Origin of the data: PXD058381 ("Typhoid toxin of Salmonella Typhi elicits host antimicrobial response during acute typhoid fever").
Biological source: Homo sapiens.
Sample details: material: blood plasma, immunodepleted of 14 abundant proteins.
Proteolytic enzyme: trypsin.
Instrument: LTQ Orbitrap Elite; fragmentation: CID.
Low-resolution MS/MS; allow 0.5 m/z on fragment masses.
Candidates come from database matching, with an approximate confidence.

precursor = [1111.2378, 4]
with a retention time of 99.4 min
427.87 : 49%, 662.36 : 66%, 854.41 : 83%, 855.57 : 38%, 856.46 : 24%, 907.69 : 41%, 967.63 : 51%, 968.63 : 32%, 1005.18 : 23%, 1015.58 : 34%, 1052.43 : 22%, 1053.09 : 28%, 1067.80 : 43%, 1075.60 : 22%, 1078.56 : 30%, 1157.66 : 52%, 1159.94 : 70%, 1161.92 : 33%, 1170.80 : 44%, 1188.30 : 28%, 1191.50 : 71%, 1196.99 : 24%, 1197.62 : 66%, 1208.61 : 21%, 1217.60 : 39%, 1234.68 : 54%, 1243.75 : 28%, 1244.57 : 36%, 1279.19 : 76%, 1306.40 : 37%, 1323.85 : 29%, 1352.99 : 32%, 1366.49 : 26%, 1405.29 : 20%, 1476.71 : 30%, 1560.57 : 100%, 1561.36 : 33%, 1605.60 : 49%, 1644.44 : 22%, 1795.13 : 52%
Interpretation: QMLC(cam)TC(cam)LGNGVSC(cam)QETAVTQTYGGNSN(deam)GEPC(cam)VLPFTYNGR
Reliability: 30%
Other contenders: something else (70%)
Assigned peaks: 427.87 y7^2, 662.36 y11^2, 854.41 y7, 855.57 y7+i, 907.69 b7, 967.63 y8, 968.63 y8+i, 1052.43 y19^2, 1078.56 b9, 1161.92 b21-H2O^2, 1170.80 b21^2, 1234.68 b11, 1323.85 y11, 1352.99 y25^2, 1366.49 b25^2, 1560.57 b29^2, 1795.13 b33^2